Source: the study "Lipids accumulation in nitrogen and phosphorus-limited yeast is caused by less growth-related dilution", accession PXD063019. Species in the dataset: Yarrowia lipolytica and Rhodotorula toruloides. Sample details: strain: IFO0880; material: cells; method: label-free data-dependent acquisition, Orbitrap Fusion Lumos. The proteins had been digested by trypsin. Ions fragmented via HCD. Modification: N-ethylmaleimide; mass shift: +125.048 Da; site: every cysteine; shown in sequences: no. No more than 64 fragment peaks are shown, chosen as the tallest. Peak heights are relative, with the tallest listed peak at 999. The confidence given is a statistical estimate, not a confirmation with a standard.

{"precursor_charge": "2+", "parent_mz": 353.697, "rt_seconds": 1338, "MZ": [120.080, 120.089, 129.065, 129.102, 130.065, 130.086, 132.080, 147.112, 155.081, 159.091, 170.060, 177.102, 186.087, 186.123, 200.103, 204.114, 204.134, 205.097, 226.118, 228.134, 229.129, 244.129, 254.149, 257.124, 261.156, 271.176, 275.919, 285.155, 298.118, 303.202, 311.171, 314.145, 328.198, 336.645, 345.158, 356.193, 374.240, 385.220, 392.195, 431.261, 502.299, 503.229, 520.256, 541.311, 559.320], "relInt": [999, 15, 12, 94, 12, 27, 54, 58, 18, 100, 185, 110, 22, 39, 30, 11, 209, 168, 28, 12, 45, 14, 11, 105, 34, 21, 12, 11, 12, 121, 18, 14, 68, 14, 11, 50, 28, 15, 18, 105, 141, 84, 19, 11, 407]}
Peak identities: 147.112 (y(1)) | 204.134 (y(2)) | 303.202 (y(3)) | 374.240 (y(4)) | 431.261 (y(5)) | 502.299 (y(6)) | 559.320 (y(7)) | 205.097 (b(2)) | 129.102 (y(1)-H2O) | 130.086 (y(1)-NH3) | 186.123 (y(2)-H2O) | 177.102 (a(2)) | 129.065 (int GA) | 186.087 (int GAG) | 200.103 (int AGA) | 228.134 (int GAV) | 257.124 (int GAGA) | 285.155 (int GAVG) | 120.080 (immonium F)
What it could be:
1) FGAGAVGK [firm, 99%]
Modifications: none | Share of listed intensity explained: 75% | Bonds covered: 7 of 7 | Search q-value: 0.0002 | Neutral mass: 705.379 Da